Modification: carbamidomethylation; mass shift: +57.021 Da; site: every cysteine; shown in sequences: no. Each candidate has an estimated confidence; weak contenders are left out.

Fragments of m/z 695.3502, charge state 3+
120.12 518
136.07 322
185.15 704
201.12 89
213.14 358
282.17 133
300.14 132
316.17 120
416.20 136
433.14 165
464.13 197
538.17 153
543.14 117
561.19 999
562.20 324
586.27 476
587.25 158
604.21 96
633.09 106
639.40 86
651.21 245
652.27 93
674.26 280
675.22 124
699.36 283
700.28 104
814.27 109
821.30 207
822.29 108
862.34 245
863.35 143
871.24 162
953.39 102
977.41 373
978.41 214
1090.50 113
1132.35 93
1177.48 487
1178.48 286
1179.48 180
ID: GHTELIYGFNMFLPPGYK
How sure: 99%
PTMs: none | Intensity explained: 47% | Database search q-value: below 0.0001 | Precursor neutral mass: 2083.029 Da | Order not fixed by the main ion series: G1-E4, F9-N10, P15-K18
Assigned peaks: 561.19 y5; 120.12 Imm-F; 213.14 b4++; 562.20 y5 13C; 136.07 Imm-Y; 674.26 y6; 651.21 b6; 821.30 y7; 464.13 y4; 871.24 b8; 538.17 b5; 675.22 y6 13C; 543.14 y5-H2O; 814.27 b7; 822.29 y7 13C; 1132.35 b10; 652.27 b6 13C

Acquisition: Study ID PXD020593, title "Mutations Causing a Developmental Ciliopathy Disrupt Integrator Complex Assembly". The study's record names Drosophila melanogaster and Homo sapiens. Conditions of this sample: strain: S2. Peptides were generated by digestion with trypsin. The instrument in this experiment was Orbitrap Fusion. Fragment m/z values are accurate only to about 0.5.